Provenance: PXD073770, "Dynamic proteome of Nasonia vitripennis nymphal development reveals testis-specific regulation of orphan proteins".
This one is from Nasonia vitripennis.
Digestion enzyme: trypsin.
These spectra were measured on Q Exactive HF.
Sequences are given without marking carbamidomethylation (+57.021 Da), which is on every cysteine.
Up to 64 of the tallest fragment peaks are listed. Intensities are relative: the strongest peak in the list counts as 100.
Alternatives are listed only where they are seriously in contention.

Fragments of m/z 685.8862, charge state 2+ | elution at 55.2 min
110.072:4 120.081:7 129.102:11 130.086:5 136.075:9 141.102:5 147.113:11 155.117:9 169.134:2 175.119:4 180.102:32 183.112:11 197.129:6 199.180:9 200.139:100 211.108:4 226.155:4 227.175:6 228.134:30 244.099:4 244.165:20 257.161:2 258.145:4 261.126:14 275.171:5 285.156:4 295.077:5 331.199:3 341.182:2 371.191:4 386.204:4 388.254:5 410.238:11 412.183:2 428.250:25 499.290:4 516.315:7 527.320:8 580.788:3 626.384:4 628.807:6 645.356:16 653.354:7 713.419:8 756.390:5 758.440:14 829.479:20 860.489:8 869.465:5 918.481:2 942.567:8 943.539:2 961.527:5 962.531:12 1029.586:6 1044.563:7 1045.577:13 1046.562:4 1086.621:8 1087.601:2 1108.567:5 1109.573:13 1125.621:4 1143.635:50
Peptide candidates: {"NIGGSLAIEQIQK": "99%"}
Share of listed intensity explained: 51% | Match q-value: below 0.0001 | Organism: Nasonia vitripennis | Neutral mass: 1369.758 Da | Residues the ladder does not order: N1-I2
Annotation:
* 200.139 = a2
* 1143.635 = y11
* 228.134 = b2
* 829.479 = y7
* 645.356 = y5
* 758.440 = y6
* 129.102 = y1-H2O
* 147.113 = y1
* 942.567 = y8
* 1086.621 = y10
* 516.315 = y4
* 1029.586 = y9
* 275.171 = y2
* 388.254 = y3
* 130.086 = y1-NH3
* 211.108 = b2-NH3
* 285.156 = b3
* 258.145 = y2-NH3
* 1125.621 = y11-H2O
* 499.290 = y4-NH3
* 371.191 = internal-IEQ
* 412.183 = b5-NH3
* 257.161 = a3
Looks chimeric with: IM[Oxidation]M[Oxidation]TFSVVPSPK, 2+, precursor 684.85. Ions: y2 244.165, b2 261.126, y3 331.199, y4 428.250, y5 527.320, y6 626.384, y7 713.419, y8 860.489, y10 1108.567